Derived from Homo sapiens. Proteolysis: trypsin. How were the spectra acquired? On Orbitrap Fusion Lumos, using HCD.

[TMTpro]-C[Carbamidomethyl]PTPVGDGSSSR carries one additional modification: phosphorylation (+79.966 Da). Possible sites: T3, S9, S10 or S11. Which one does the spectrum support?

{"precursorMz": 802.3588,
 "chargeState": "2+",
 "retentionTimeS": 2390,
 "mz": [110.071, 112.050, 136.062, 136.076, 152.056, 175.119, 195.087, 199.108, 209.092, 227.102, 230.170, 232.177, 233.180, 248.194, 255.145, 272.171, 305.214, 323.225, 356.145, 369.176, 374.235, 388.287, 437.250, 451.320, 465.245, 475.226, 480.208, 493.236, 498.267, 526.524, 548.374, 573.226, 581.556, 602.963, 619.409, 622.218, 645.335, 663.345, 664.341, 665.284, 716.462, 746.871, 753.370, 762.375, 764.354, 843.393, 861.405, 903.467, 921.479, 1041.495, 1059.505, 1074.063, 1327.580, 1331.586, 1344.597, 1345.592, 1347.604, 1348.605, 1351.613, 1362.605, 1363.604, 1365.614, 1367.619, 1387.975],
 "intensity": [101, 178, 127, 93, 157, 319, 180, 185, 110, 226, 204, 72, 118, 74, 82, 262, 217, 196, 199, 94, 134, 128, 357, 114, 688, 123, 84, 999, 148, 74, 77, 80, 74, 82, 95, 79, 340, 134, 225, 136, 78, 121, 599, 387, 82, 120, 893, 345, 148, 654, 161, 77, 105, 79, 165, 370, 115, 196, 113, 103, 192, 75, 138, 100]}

Result: site T3, [TMTpro]-C[Carbamidomethyl]PT[Phospho]PVGDGSSSR. Ion(s) y5 at 493.236, y7 at 665.284 and y9 at 861.405: match for T3, no match for S9. What is seen for y5 at 493.236, y7 at 665.284 and y9 at 861.405 fits T3 and does not fit S10. The ion evidence from y5 at 493.236, y7 at 665.284 and y9 at 861.405 matches a modified T3 and not a modification on S11.

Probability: 0.99
Matched peaks:
mz,ion
175.12,y1
305.21,intact tag
369.18,int(PVGD)
437.25,a1
465.25,b1
475.23,y5-H2O
493.24,y5
645.34,b3-H3PO4
665.28,y7
753.37,precursor-H3PO4²⁺
764.35,y8
843.39,y9-H2O
861.41,y9
1041.50,y11-H3PO4